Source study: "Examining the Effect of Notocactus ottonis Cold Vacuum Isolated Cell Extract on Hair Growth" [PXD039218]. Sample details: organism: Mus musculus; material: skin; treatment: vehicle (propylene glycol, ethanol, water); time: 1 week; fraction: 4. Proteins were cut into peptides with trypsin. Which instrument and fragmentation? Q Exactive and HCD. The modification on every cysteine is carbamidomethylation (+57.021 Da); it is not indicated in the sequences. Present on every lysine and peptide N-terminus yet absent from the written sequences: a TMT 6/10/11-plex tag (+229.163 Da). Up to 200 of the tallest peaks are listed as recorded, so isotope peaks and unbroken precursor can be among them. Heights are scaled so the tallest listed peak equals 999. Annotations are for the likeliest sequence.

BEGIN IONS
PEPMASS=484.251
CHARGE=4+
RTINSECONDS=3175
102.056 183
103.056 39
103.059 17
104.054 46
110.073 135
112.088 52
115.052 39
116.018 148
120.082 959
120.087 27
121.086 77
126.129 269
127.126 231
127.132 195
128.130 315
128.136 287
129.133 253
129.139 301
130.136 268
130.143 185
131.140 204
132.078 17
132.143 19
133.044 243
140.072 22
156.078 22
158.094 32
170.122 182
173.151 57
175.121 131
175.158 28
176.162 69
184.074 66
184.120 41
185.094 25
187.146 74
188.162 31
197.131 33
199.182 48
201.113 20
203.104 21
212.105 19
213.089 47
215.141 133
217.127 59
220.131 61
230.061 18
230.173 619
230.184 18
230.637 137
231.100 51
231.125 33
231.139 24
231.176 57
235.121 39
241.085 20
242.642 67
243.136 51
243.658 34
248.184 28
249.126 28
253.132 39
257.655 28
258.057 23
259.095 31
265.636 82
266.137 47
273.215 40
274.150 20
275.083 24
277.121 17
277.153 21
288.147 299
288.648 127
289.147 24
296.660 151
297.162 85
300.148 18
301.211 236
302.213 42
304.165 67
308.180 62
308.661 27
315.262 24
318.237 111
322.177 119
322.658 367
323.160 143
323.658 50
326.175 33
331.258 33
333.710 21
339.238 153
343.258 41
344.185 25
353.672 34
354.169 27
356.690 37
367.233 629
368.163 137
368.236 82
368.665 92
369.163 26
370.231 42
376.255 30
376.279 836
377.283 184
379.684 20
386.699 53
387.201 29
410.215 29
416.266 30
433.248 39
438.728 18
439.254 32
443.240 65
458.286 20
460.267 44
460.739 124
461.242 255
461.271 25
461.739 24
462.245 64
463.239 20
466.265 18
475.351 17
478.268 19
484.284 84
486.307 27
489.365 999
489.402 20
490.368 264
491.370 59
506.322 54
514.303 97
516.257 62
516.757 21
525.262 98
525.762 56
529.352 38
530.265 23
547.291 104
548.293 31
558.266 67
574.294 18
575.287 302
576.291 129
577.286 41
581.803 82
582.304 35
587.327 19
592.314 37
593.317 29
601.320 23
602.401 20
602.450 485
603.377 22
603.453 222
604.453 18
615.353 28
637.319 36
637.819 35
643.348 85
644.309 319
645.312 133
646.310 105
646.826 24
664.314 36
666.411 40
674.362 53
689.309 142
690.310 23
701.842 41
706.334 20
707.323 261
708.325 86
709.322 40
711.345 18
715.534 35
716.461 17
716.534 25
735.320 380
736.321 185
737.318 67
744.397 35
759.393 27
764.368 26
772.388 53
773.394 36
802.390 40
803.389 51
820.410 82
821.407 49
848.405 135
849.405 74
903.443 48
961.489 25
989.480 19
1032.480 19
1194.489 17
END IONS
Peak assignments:
- 175.121: y1 +R
- 304.165: y2 +E
- 460.267: y3 +R
- 230.637: y3²⁺
- 706.334: y5 +MD
- 353.672: y5²⁺
- 410.215: y6²⁺ +I
- 460.739: y7²⁺ +T
- 525.262: y8²⁺ +E
- 581.803: y9²⁺ +L
- 367.233: b1 +H
- 184.120: b1²⁺
- 514.303: b2 +F
- 257.655: b2²⁺
- 643.348: b3 +E
- 322.177: b3²⁺
- 772.388: b4 +E
- 386.699: b4²⁺
- 443.240: b5²⁺ +L
- 158.094: y1-NH3
- 558.266: y4-NH3
- 689.309: y5-NH3
- 802.390: y6-NH3
- 903.443: y7-NH3
- 1032.480: y8-NH3
- 516.257: y8-H2O²⁺
- 637.319: y10-H2O²⁺
- 701.842: y11-H2O²⁺
- 339.238: a1
- 486.307: a2
- 615.353: a3
- 744.397: a4
- 326.175: internal-LET-H2O
- 344.185: internal-LET
- 102.056: E immonium
- 104.054: M immonium
- 110.073: H immonium
- 112.088: R-NH3 immonium
- 120.082: F immonium
- 230.173: intact tag
- 126.129: reporter ion
- 127.126: reporter ion
- 127.132: reporter ion
- 128.130: reporter ion
- 128.136: reporter ion
- 129.133: reporter ion
- 129.139: reporter ion
- 130.136: reporter ion
- 130.143: reporter ion
- 131.140: reporter ion
- 103.059: E immonium isotope
- 121.086: F immonium isotope
- 132.143: reporter ion isotope
- 231.139: y3²⁺ isotope
- 368.236: b1 isotope
- 387.201: b4²⁺ isotope
- 461.271: y3 isotope
- 516.757: y8-H2O²⁺ isotope
- 525.762: y8²⁺ isotope
- 582.304: y9²⁺ isotope
- 637.819: y10-H2O²⁺ isotope
- 690.310: y5-NH3 isotope
- 773.394: b4 isotope
Leading candidate: HFEELETIMDRER (prob. 99%)
Mods: only the fixed ones | Elemental formula: C80[13C]4H133N22[15N]O27S | Theoretical neutral mass: 1932.9567 Da | Bonds covered: 11 of 12 | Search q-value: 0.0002 | Order not shown by the fragments: M9-D10
Looks chimeric with: ACNCLLLK (3+, m/z 483.95): y1 376.279, b2 461.242, y2 489.365, b3 575.287, y3 602.450, y4 715.534, b4 735.320, b5 848.405, b6 961.489